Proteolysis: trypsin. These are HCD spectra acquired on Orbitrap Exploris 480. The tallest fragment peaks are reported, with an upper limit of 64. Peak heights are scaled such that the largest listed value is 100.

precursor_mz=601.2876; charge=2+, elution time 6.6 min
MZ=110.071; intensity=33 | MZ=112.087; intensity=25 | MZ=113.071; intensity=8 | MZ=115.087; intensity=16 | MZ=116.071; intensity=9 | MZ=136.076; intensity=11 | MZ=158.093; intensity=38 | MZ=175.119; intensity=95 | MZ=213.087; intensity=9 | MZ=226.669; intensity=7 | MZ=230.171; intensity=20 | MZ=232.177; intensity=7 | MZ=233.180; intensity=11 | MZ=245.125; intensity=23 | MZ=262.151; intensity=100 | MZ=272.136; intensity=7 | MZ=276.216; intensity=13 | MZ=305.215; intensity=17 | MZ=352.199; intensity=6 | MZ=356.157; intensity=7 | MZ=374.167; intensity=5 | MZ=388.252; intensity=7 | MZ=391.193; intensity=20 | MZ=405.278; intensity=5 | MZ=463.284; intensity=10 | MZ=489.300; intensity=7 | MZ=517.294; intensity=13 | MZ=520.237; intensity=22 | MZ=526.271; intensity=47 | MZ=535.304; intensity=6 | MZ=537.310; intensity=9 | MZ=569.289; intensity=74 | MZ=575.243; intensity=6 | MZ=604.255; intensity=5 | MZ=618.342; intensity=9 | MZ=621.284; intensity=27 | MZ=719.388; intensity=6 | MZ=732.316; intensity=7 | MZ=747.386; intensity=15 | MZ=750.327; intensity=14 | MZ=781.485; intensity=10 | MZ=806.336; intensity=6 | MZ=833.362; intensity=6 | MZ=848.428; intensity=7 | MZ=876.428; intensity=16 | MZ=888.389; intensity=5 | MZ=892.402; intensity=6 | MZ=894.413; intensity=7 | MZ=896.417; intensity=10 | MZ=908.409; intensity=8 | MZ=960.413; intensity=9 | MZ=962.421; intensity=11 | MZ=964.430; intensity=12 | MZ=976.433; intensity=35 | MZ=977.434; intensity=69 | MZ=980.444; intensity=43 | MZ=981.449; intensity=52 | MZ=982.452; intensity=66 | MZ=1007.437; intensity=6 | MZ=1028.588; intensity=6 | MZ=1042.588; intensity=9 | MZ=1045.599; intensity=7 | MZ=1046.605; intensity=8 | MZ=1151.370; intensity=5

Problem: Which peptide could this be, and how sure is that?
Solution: (tmtpro)-M(ox)ETEESR
Chance of being right: 99%
Other candidates: -

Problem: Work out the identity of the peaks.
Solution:
m/z 175.119: y1
m/z 262.151: y2
m/z 391.193: y3
m/z 520.237: y4
m/z 621.284: y5
m/z 750.327: y6
m/z 158.093: y1-NH3
m/z 245.125: y2-NH3
m/z 374.167: y3-NH3
m/z 604.255: y5-NH3
m/z 732.316: y6-H2O
m/z 517.294: b2-CH4SO
m/z 618.342: b3-CH4SO
m/z 747.386: b4-CH4SO
m/z 876.428: b5-CH4SO
m/z 569.289: parent-CH4SO++
m/z 112.087: Imm-R-NH3
m/z 305.215: cleaved tag